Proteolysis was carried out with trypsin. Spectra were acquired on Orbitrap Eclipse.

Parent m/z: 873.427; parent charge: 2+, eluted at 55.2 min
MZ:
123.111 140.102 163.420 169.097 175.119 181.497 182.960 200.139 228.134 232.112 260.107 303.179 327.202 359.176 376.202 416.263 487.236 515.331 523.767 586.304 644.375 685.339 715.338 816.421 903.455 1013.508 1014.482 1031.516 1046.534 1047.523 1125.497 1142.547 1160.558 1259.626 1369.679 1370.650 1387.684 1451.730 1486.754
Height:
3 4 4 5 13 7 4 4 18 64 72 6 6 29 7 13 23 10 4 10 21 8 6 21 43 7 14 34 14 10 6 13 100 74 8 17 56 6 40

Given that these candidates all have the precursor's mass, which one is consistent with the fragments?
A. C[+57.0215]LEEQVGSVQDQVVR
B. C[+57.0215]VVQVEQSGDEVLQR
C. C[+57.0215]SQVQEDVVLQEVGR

Candidate B.

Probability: 0.99
Ions assigned: 175.12 is y1 | 303.18 is y2 | 416.26 is y3 | 515.33 is y4 | 644.38 is y5 | 816.42 is y7 | 903.46 is y8 | 1031.52 is y9 | 1160.56 is y10 | 1259.63 is y11 | 1387.68 is y12 | 1486.75 is y13 | 260.11 is b2 | 359.18 is b3 | 487.24 is b4 | 586.30 is b5 | 715.34 is b6 | 1013.51 is y9-H2O | 1014.48 is y9-NH3 | 1142.55 is y10-H2O | 1369.68 is y12-H2O | 1370.65 is y12-NH3 | 685.34 is y12-H2O++ | 232.11 is a2 | 200.14 is internal-VQ-CO | 228.13 is internal-VQ | 327.20 is internal-VVQ